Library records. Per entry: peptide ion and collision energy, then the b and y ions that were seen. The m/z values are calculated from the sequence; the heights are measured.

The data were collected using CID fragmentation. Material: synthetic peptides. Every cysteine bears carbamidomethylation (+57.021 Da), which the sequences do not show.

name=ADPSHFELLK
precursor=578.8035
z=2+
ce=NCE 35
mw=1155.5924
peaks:
373.2809   1 y3,
393.7291   4 y6++,
485.7715   100 y8++,
502.3235   1 y4,
543.2849   3 y9++,
649.3920   3 y5,
784.3260   1 b7,
786.4509   3 y6,
873.4828   2 y7,
970.5356   6 y8,
1010.4942   4 b9

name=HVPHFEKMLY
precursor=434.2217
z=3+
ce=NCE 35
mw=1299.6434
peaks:
182.0812   100 y1,
236.1268   50 b4++,
237.1346   67 b2,
277.6540   9 y4++,
295.1652   22 y2,
309.6610   22 b5++,
334.1874   7 b3,
342.1753   3 y5++,
374.1823   36 b6++,
415.7095   48 y6++,
426.2057   67 y3,
438.2298   9 b7++,
471.2463   43 b4,
484.2390   21 y7++,
503.7500   31 b8++,
532.7653   43 y8++,
554.3007   19 y4,
560.2921   81 b9++,
582.2995   22 y9++,
618.3147   3 b5,
683.3433   22 y5,
747.3573   7 b6,
830.4117   19 y6

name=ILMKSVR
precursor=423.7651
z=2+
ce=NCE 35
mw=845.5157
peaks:
175.1190   6 y1,
227.1754   24 b2,
245.1608   2 y4++,
274.1874   2 y2,
310.6811   29 y5++,
358.2159   3 b3,
361.2194   24 y3,
367.2231   45 y6++,
486.3109   2 b4,
489.3144   33 y4,
620.3549   100 y5,
672.4113   8 b6,
733.4389   8 y6